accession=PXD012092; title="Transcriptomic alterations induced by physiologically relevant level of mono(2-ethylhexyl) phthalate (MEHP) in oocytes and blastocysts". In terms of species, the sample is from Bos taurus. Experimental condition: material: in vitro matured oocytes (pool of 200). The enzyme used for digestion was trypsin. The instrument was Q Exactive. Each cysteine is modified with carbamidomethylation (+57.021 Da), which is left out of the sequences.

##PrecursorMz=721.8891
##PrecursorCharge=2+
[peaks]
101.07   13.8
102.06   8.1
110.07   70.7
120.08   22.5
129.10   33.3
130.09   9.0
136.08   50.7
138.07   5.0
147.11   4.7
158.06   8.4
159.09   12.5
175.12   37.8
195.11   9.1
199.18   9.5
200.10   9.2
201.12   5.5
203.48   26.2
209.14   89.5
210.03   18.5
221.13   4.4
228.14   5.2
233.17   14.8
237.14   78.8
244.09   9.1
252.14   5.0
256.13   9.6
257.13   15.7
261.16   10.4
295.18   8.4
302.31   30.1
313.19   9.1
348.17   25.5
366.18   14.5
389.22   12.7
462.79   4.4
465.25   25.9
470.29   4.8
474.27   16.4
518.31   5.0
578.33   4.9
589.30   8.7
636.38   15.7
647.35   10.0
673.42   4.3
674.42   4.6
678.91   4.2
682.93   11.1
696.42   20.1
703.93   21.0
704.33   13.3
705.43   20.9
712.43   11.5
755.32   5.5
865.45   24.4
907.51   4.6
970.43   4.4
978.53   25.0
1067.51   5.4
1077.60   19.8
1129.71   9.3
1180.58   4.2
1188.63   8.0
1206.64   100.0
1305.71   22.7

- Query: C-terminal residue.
  R = arginine.

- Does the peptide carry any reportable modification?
  No reportable modification.

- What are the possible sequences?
  HVEVIYIDIADR
Est. probability: 99%

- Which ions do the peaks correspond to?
  1206.64 y(10)+ | 209.14 a(2)+ | 237.14 b(2)+ | 110.07 Imm-H | 136.08 Imm-Y | 175.12 y(1)+ | 465.25 b(4)+ | 348.17 b(3)-H2O+ | 978.53 y(8)+ | 865.45 y(7)+ | 1305.71 y(11)+ | 1077.60 y(9)+ | 474.27 y(4)+ | 366.18 b(3)+ | 589.30 y(5)+ | 102.06 Imm-E | 1188.63 y(10)-H2O+ | 578.33 b(5)+

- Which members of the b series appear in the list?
  b2, b3, b4 and b5.